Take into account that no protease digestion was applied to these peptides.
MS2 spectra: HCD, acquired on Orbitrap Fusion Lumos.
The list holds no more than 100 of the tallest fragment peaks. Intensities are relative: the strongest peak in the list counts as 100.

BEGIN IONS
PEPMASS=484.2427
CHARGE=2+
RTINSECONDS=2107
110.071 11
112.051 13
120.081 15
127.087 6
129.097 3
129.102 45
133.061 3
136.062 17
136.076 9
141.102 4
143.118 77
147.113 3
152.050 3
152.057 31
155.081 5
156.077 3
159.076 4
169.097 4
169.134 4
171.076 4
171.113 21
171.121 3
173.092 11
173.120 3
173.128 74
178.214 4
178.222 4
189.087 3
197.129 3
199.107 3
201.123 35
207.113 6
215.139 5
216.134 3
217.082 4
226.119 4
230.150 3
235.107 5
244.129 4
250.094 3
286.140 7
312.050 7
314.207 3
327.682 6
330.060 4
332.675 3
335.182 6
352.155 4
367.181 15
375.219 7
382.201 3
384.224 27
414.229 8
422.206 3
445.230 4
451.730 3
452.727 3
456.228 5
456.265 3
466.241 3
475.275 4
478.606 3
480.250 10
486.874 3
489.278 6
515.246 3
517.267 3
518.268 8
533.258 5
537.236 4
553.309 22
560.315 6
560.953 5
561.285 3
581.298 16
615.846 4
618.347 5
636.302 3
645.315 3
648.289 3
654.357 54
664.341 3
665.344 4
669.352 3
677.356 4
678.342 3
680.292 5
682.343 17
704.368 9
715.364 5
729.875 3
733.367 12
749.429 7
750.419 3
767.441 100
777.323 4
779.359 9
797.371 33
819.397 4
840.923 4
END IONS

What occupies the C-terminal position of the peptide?
It is valine (V).

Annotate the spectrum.
y3 = 352.155, y4 = 480.250, y5 = 581.298, y6 = 682.343, y7 = 797.371, b2 = 171.113, b3 = 286.140, y2-CH4SO = 201.123, y6-CH4SO = 618.347, y6-H2O = 664.341, y6-H2O++ = 332.675, y7-H2O = 779.359, a2 = 143.118

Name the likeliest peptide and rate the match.
GLDTTKSM[Oxidation]V
How sure: 0.99